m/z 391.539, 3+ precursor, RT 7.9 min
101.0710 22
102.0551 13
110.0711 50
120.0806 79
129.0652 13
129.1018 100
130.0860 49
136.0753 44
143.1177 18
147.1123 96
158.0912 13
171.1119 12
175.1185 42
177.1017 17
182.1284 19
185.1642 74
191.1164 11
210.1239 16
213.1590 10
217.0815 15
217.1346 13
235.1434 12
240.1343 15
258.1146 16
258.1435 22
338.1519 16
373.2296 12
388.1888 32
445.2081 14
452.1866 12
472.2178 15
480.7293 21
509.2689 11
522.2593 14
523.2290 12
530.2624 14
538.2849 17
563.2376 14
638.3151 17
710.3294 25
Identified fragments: 147.1123 y1 +K, 509.2689 y4 +AYQ, 638.3151 y5 +E, 388.1888 y6++ +H, 445.2081 y7++ +N, 480.7293 y8++ +A, 530.2624 y9++ +V, 213.1590 b2 +IV, 129.1018 y1-H2O, 130.0860 y1-NH3, 258.1435 y2-NH3, 472.2178 y8-NH3++, 185.1642 a2, 143.1177 internal VA-CO, 171.1119 internal VA, 452.1866 internal ANHE, 101.0710 imm Q, 102.0551 imm E, 110.0711 imm H, 136.0753 imm Y
Best match: IVANHEAYQK
Probability correct: 99%
Modified residues: none
Elemental formula: C52H81N15O16
Monoisotopic mass: 1171.5986 Da
Matched intensity: 62%
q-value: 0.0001
Organism: Arabidopsis thaliana
Observed mass: 1171.595 Da
Residues the ladder does not order: A7-Q9

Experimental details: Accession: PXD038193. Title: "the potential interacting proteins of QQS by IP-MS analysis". Source species: Arabidopsis thaliana. Recorded for this sample: material: anthers; time: flower stage 12-15; genotype: QQS overexpression (35S:QQS-Flag); extract: anti-FLAG immunoprecipitation. The proteins were cleaved with trypsin. The spectra come from LTQ, and fragmentation was by HCD.